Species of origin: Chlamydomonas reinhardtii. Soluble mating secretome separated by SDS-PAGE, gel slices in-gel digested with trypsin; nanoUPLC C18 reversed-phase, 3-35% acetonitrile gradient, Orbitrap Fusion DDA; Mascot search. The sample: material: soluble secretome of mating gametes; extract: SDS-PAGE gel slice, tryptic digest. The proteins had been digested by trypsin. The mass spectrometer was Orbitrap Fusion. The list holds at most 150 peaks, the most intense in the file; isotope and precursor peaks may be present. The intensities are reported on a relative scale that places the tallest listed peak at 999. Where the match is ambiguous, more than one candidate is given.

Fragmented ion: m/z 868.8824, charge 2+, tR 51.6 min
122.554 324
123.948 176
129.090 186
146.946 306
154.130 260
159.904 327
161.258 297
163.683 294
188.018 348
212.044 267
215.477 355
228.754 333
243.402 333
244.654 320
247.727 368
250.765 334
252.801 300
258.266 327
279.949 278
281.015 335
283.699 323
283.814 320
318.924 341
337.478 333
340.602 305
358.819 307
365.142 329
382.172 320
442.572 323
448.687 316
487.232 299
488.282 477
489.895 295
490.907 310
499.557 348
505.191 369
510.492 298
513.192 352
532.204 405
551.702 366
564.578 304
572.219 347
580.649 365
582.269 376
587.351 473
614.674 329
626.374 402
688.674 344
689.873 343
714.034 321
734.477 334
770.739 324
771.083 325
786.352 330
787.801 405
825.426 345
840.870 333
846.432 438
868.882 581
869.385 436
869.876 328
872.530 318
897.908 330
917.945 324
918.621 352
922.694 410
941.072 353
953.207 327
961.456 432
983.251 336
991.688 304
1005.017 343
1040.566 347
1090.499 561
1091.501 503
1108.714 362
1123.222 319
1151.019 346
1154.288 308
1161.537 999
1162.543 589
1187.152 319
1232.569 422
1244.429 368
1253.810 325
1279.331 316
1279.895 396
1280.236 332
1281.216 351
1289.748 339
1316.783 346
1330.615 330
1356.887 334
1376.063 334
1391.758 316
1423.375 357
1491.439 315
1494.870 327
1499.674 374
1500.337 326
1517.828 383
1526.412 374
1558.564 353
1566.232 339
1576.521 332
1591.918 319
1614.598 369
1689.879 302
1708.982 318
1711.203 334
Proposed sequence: SDGSSAAAEDGSDVAELR
Certainty: fairly confident
Lower-ranked matches: none
Theoretical neutral mass: 1735.7497 Da | Error: +0.3 ppm | Explained intensity: 16% | Cleavages seen: 7 of 17 | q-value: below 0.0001 | Protein: Calcineurin-like phosphoesterase domain-containing protein (CHLRE_13g589870v5, A0A2K3D103) | Organism: Chlamydomonas reinhardtii | Neutral mass: 1735.750 Da | Residues whose order the peaks leave open: S1-A6, G11-D13, A15-R18
Fragment annotation:
ion	m/z
y(4)	488.282
b(6)	505.191
y(5)	587.351
y(8)	846.432
precursor^2	868.882
precursor^2 13C	869.385
y(9)	961.456
y(10)	1090.499
y(10) 13C	1091.501
y(11)	1161.537
y(11) 13C	1162.543
y(12)	1232.569